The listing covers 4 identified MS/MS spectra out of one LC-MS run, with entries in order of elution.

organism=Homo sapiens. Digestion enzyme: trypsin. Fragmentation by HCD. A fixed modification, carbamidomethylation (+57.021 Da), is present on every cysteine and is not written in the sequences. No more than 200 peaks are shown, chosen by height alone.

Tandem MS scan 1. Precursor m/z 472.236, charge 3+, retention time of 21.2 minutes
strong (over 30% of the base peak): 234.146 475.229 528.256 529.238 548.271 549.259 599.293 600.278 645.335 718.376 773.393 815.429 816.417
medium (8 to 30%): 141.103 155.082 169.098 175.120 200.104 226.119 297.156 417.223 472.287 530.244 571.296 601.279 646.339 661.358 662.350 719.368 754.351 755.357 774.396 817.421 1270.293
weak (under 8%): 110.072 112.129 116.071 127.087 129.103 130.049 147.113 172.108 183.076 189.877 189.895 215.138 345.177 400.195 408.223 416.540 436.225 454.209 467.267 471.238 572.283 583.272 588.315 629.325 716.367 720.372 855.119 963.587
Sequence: DRQQ(+0.98)APGLGQESK
Estimated confidence: fairly confident
Could also be: DRQ(+0.98)QAPGLGQESK (doubtful)
Too few site-determining ions to place the modification firmly.
Protein match: Transducin-like enhancer protein 6 (TLE6, Q9H808)
Annotated peaks under the best match: 600.278: b5 | 548.271: y5 | 529.238: b4 | 815.429: y8 | 718.376: y7 | 234.146: y2 | 155.082: internal-PG | 226.119: internal-APG | 754.351: b7 | 601.279: b5 M+1 | 530.244: b4 M+1 | 755.357: b7 M+1 | 141.103: internal-AP-CO | 661.358: y6 | 169.098: internal-AP | 408.223: y8++ | 129.103: y1-H2O | 572.283: y11++ | 400.195: b3 | 345.177: y3-H2O | 147.113: y1 | 127.087: internal-PG-CO

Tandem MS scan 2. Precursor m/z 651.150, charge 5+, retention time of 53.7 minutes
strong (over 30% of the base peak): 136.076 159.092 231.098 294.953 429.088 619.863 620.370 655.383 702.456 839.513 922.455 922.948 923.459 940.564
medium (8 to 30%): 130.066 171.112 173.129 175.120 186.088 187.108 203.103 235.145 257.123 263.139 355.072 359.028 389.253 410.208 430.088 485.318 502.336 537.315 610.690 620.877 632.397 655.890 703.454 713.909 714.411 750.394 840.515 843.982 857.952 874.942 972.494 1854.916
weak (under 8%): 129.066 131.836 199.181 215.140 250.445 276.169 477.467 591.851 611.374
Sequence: TEDGGLTRRPTLASSWDVAGGALTHSLLLTR
Estimated confidence: fairly confident
Protein match: ATPase PAAT (PAAT, Q9H8K7)
Annotated peaks: 922.455: b17++ | 619.863: y12++ | 655.383: y13++ | 839.513: y7 | 940.564: y8 | 620.370: y12++ M+1 | 702.456: y6 | 231.098: b2 | 159.092: W immonium | 203.103: a2 | 655.890: y13++ M+1 | 620.877: y12++ M+2 | 186.088: internal-AGG | 703.454: y6 M+1 | 502.336: y4 | 840.515: y7 M+1 | 485.318: y4-NH3 | 389.253: y3 | 175.120: y1 | 171.112: internal-GL | 276.169: y2 | 215.140: internal-LT | 129.066: internal-AG

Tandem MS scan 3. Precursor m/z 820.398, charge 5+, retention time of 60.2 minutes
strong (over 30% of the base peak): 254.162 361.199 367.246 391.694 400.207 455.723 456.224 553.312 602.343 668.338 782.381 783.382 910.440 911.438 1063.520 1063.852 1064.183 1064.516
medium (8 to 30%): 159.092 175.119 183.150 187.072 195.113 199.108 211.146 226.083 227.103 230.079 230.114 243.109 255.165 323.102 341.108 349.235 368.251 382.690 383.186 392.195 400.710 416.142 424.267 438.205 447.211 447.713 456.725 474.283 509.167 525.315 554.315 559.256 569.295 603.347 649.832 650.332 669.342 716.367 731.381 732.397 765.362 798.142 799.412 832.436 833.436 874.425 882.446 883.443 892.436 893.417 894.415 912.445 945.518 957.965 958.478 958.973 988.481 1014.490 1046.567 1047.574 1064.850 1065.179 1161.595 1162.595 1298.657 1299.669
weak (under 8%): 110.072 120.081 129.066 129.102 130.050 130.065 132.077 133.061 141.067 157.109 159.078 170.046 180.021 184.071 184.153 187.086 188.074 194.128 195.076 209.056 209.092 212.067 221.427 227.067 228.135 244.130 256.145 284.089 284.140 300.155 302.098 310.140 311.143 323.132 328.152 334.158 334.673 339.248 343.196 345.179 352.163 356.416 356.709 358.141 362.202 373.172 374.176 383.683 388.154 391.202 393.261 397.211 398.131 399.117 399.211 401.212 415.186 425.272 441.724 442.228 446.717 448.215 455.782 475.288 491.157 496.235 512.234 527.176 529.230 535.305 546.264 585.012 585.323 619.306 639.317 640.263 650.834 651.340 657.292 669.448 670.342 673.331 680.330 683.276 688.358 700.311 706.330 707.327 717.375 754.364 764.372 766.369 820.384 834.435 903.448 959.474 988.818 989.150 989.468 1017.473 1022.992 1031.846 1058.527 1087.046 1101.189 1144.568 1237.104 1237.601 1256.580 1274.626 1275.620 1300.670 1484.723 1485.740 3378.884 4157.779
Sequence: RPLGEDNQPETQLFWDKEPWFWHDTLTEQLWR
Estimated confidence: confident
Protein match: Transducin-like enhancer protein 6 (TLE6, Q9H808)
Annotated peaks: 254.162: b2 | 910.440: b8 | 668.338: b6 | 367.246: b3 | 455.723: b8++ | 553.312: b5 | 782.381: b7 | 1063.852: y24+++ M+1 | 911.438: b8 M+1 | 456.224: b8++ M+1 | 391.694: b7++ | 1064.183: y24+++ M+2 | 1063.520: y24+++ | 783.382: b7 M+1 | 1064.516: y24+++ M+3 | 602.343: y4 | 361.199: y2 | 832.436: y6 | 1161.595: y9 | 447.211: b8-NH3++ | 669.342: b6 M+1 | 424.267: b4 | 227.103: internal-PE | 554.315: b5 M+1 | 183.150: internal-PL-CO | 392.195: b7++ M+1 | 650.332: b6-H2O | 893.417: b8-NH3 | 1046.567: y8 | 1162.595: y9 M+1 | 957.965: y14++ | 882.446: a8 | 912.445: b8 M+2 | 349.235: b3-H2O | 230.079: internal-DN | 211.146: internal-PL | 474.283: y3 | 368.251: b3 M+1 | 833.436: y6 M+1 | 1298.657: y10 | 731.381: y5 | 159.092: W immonium | 716.367: internal-PETQLF | 175.119: y1 | 456.725: b8++ M+2 | 649.832: y10++ | 382.690: b7-H2O++ | 765.362: b7-NH3 | 255.165: b2 M+1 | 447.713: b8-NH3++ M+1 | 416.142: internal-GEDN | 187.072: internal-GE | 1047.574: y8 M+1 | 892.436: b8-H2O | 894.415: b8-NH3 M+1 | 243.109: internal-NQ | 883.443: a8 M+1 | 525.315: a5 | 569.295: internal-PETQL | 603.347: y4 M+1 | 199.108: internal-PE-CO | 230.114: internal-TQ | 1299.669: y10 M+1 | 559.256: internal-WDKE | 945.518: y7 | 1484.723: y11 | 328.152: internal-PET | 764.372: b7-H2O | 362.202: y2 M+1 | 448.215: b8-NH3++ M+2 | 446.717: b8-H2O++ | 670.342: b6 M+2 | 425.272: b4 M+1 | 120.081: F immonium | 157.109: y1-H2O | 1300.670: y10 M+2 | 512.234: internal-PLGED | 209.092: internal-PE-H2O | 334.673: b6++ | 397.211: internal-PLGE | 339.248: a3 | 310.140: internal-PET-H2O | 159.078: internal-GE-CO | 535.305: b5-H2O | 284.089: internal-GED-H2O | 1237.601: y18++ M+1 | 415.186: internal-LGED | 244.130: internal-DK | 657.292: internal-WFWH | 651.340: b6-H2O M+1 | 302.098: internal-GED | 717.375: internal-PETQLF M+1 | 1144.568: y9-NH3 | 1237.104: y18++ | 834.435: y6 M+2 | 766.369: b7-NH3 M+1 | 300.155: internal-LGE | 284.140: internal-PW | 475.288: y3 M+1 | 256.145: internal-PW-CO | 334.158: internal-FW | 373.172: internal-DKE | 110.072: H immonium | 184.153: internal-PL-CO M+1 | 188.074: internal-GE M+1

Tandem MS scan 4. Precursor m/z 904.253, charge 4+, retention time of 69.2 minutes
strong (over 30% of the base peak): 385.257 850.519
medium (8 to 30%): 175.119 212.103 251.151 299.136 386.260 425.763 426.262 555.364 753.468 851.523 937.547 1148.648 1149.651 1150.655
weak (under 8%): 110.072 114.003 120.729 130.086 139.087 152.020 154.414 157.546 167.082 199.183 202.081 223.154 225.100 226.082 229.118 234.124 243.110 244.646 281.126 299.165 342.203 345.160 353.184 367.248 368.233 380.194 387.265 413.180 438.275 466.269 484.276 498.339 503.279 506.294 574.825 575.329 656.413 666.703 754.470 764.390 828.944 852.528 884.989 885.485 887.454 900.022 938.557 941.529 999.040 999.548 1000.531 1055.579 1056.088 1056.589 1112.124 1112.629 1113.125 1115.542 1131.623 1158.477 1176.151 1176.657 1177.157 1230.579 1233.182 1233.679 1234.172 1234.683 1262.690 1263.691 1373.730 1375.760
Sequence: IHELQEHIDDKIALLLDLLQNPNSPPTGIPLR with an M+1 precursor
Estimated confidence: fairly confident
Protein match: ATPase PAAT (PAAT, Q9H8K7)
Annotated peaks: 385.257: y3 | 850.519: y8 | 1148.648: y11 | 386.260: y3 M+1 | 1149.651: y11 M+1 | 851.523: y8 M+1 | 753.468: y7 | 937.547: y9 | 175.119: y1 | 425.763: y8++ | 212.103: internal-NP | 555.364: y5 | 299.136: internal-PNS | 426.262: y8++ M+1 | 251.151: b2 | 1150.655: y11 M+2 | 1056.088: b18++ M+1 | 1233.679: b21++ M+1 | 938.557: y9 M+1 | 852.528: y8 M+2 | 884.989: b15++ | 754.470: y7 M+1 | 1263.691: y12 M+1 | 999.548: b17++ M+1 | 1262.690: y12 | 1176.151: b20++ | 1112.629: b19++ M+1 | 1233.182: b21++ | 498.339: y4 | 1373.730: y13-NH3 | 1230.579: b10 | 885.485: b15++ M+1 | 1055.579: b18++ | 1056.589: b18++ M+2 | 1000.531: b8 | 574.825: y11++ | 575.329: y11++ M+1 | 1112.124: b19++ | 1234.683: b21++ M+3 | 999.040: b17++ | 1115.542: b9 | 243.110: internal-QN | 1131.623: y11-NH3 | 380.194: b3 | 413.180: internal-NPNS | 1177.157: b20++ M+2 | 1176.657: b20++ M+1 | 1234.172: b21++ M+2 | 1113.125: b19++ M+2 | 466.269: internal-PPTGI | 342.203: internal-LLD | 368.233: y3-NH3 | 110.072: H immonium | 941.529: b16++ | 353.184: internal-PPTG | 656.413: y6 | 367.248: y3-H2O | 281.126: internal-PNS-H2O | 229.118: internal-ID | 387.265: y3 M+2 | 223.154: a2 | 202.081: internal-NS